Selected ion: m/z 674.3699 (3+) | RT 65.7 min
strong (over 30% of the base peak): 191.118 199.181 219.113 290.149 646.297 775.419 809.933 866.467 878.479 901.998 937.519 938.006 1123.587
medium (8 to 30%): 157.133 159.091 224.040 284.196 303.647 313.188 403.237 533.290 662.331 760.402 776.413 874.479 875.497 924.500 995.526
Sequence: FAALVVVGDRN(deam)GRVGFGTGK
Confidence: 85%
Alternative assignments: n/a
Formula: C90H145N27O26; Calculated mass: 2020.0854 Da; Error: +1.2 ppm; Matched intensity: 58%; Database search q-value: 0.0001; Species: Streptococcus mutans; Residues the ladder does not order: V6-N11, G12-G19
Fragment matches: 191.118 is a2, 219.113 is b2, 284.196 is internal-ALV, 290.149 is b3, 403.237 is b4, 760.402 is y15^2, 809.933 is y16^2, 866.467 is y17^2, 878.479 is y9, 901.998 is y18^2, 937.519 is y19^2, 938.006 is b19^2

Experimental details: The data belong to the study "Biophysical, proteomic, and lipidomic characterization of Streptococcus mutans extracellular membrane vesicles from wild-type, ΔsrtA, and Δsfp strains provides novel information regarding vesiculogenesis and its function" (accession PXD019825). The specimen is from Streptococcus mutans serotype C. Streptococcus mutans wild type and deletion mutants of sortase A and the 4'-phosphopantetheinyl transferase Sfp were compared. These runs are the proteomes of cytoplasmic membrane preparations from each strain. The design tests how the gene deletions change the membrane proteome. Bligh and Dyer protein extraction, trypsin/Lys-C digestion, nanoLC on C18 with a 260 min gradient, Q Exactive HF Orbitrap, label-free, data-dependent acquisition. Experimental condition: material: cytoplasmic membrane; medium: Terleckyj defined medium; genotype: sfp deletion. The protease here was trypsin. The mass spectrometer used for acquisition was Q Exactive HF.